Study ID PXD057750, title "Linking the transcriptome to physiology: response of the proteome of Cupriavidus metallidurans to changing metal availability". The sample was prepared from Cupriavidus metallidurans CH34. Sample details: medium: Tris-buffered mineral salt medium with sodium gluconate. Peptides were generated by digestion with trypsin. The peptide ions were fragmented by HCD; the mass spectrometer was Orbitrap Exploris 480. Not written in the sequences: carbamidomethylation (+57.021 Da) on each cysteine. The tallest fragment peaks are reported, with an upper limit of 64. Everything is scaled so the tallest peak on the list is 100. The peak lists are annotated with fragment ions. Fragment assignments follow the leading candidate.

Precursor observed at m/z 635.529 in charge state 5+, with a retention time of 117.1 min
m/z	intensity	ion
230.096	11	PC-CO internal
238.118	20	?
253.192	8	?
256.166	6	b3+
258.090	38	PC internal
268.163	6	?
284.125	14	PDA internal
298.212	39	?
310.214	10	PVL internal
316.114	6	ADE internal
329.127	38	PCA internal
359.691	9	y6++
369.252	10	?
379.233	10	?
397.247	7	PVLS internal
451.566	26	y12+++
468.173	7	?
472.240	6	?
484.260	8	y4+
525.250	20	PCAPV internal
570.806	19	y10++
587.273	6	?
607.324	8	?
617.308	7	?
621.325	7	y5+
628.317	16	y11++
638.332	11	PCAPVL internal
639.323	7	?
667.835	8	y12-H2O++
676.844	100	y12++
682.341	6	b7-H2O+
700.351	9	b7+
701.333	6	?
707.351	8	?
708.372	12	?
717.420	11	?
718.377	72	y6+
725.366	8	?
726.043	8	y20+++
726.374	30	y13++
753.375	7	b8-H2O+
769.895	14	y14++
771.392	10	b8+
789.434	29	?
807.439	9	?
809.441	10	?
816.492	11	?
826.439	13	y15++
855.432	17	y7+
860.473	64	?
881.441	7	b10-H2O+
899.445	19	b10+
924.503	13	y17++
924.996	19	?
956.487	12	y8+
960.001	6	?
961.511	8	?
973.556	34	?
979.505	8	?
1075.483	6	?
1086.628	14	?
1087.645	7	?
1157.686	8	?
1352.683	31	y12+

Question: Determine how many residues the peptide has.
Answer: Its length is 31 residues.

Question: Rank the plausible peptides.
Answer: ALADELSAAGVPCAPVLSVPDALTHPHTAHR
Certainty: secure, 99%
Another precursor seems to contribute: LALLAASLELEK [z=2] - b3+ (298.21), y7+ (789.43), y8+ (860.47), y9+ (973.56), y11+ (1157.69)